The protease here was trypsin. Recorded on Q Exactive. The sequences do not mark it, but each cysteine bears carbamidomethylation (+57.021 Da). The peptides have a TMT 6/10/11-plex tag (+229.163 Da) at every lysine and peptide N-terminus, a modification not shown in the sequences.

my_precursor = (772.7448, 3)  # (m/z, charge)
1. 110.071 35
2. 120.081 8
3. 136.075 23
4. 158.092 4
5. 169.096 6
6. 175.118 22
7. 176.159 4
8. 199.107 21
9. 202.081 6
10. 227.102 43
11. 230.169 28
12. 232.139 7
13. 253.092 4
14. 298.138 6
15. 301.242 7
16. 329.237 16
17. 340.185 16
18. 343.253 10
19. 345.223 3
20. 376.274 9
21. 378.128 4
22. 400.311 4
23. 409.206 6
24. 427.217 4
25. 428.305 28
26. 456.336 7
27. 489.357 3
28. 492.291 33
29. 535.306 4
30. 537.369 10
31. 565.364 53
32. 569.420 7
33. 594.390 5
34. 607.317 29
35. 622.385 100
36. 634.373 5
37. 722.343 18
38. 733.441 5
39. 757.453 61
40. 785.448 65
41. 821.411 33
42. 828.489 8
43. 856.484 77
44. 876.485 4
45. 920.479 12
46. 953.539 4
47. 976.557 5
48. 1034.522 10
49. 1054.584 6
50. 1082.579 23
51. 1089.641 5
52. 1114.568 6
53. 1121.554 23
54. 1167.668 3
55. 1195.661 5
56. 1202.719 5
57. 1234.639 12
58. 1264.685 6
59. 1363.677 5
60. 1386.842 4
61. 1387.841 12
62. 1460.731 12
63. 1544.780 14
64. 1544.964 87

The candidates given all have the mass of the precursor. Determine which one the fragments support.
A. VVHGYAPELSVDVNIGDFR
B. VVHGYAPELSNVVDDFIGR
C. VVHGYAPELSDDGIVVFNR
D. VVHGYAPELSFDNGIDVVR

B, namely VVHGYAPELSNVVDDFIGR.

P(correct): 99%
Explained peaks: 110.071 [imm(H)], 120.081 [imm(F)], 136.075 [imm(Y)], 158.092 [y1-NH3], 169.096 [internal AP], 175.118 [y1], 199.107 [internal PE-CO], 202.081 [internal SN], 227.102 [internal PE], 230.169 [cleaved tag], 232.139 [y2], 298.138 [internal APE], 301.242 [a1], 329.237 [b1], 340.185 [internal PEL], 345.223 [y3], 378.128 [internal DDF], 400.311 [a2], 427.217 [internal PELS], 428.305 [b2], 492.291 [y4], 537.369 [a3], 565.364 [b3], 594.390 [a4], 607.317 [y5], 622.385 [b4], 722.343 [y6], 757.453 [a5], 785.448 [b5], 821.411 [y7], 828.489 [a6], 856.484 [b6], 920.479 [y8], 953.539 [b7], 1034.522 [y9], 1054.584 [a8], 1082.579 [b8], 1121.554 [y10], 1167.668 [a9], 1195.661 [b9], 1234.639 [y11], 1264.685 [b10-H2O], 1363.677 [y12], 1460.731 [y13]